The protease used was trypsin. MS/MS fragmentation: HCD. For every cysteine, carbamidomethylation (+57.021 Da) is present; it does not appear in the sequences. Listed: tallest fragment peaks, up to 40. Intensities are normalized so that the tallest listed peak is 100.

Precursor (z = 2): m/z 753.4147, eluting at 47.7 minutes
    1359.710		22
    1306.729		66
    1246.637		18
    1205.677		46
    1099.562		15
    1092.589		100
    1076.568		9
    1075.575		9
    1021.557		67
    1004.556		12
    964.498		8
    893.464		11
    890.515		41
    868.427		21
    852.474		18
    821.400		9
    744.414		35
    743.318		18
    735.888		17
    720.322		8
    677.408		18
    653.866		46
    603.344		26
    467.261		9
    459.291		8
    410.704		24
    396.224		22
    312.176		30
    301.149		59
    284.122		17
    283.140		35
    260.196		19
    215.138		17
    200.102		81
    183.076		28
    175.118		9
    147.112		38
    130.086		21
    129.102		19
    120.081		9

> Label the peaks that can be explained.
{"y(1) +K": 147.112, "y(2) +L": 260.196, "y(5) +RNF": 677.408, "y(7) +NV": 890.515, "y(8) +M": 1021.557, "y(9) +A": 1092.589, "y(10) +L": 1205.677, "y(10)++": 603.344, "y(11) +T": 1306.729, "y(11)++": 653.866, "b(2) +AQ": 200.102, "b(3) +T": 301.149, "b(10)": 1099.562, "b(11) +F": 1246.637, "b(12) +L": 1359.710, "y(1)-H2O": 129.102, "y(1)-NH3": 130.086, "y(9)-NH3": 1075.575, "b(2)-NH3": 183.076, "b(3)-H2O": 283.140, "b(3)-NH3": 284.122, "b(4)-H2O": 396.224, "b(5)-H2O": 467.261, "precursor-H2O++": 744.414, "internal TL": 215.138, "immonium F": 120.081, "y(9)-NH3 iso1": 1076.568}

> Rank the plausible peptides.
AQTLAMNVRNFLK (firm)

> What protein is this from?
MHC class I polypeptide-related sequence A (MICA, Q29983), residues 158 to 170.